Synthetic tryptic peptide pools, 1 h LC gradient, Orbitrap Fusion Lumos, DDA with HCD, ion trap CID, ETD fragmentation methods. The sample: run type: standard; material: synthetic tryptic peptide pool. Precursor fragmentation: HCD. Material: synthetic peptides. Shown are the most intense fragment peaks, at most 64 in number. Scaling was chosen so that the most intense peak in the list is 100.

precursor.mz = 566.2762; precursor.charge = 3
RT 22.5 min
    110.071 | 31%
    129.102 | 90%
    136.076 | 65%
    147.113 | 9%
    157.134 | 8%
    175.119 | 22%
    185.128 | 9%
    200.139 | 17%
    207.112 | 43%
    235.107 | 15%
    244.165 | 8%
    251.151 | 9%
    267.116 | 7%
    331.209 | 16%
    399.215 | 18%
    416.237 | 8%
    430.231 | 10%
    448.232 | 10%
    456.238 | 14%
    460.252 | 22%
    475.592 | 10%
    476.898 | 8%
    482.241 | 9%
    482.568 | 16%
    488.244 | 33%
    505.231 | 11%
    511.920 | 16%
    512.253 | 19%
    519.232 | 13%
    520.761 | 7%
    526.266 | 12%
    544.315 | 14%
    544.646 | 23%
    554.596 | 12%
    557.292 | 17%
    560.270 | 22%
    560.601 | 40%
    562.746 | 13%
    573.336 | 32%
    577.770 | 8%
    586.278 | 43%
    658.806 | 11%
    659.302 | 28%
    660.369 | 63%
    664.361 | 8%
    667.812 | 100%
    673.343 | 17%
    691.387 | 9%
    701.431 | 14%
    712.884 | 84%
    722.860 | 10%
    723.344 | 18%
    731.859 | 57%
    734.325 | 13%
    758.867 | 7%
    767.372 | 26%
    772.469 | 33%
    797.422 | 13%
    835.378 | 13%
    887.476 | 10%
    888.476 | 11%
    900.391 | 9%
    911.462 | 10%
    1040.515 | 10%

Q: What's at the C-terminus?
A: R, arginine.

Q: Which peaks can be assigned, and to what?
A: y1 +R = 175.119, y3 +GV = 331.209, y4 +E = 460.252, y5 +I = 573.336, y6 +S = 660.369, y7 +H = 797.422, y7++ = 399.215, y8 +N = 911.462, y8++ = 456.238, y9 +E = 1040.515, y9++ = 520.761, y10++ +M = 586.278, y11++ +Y = 667.812, y12++ +K = 731.859, y12+++ = 488.244, y13++ +A = 767.372, y13+++ = 511.920, b2 +YA = 235.107, b4 +KY = 526.266, b7 +MEN = 900.391, b8++ +H = 519.232, b9++ +S = 562.746, y9-NH3++ = 512.253, y10-NH3++ = 577.770, y11-H2O++ = 658.806, y11-NH3++ = 659.302, y12-H2O++ = 722.860, y12-NH3++ = 723.344, y13-NH3++ = 758.867, a2 = 207.112, prec-H2O+++ = 560.270, prec-NH3+++ = 560.601, int AK = 200.139, imm. H = 110.071, imm. Y = 136.076

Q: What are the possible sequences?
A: YAKYMENHSIEGVR 0.99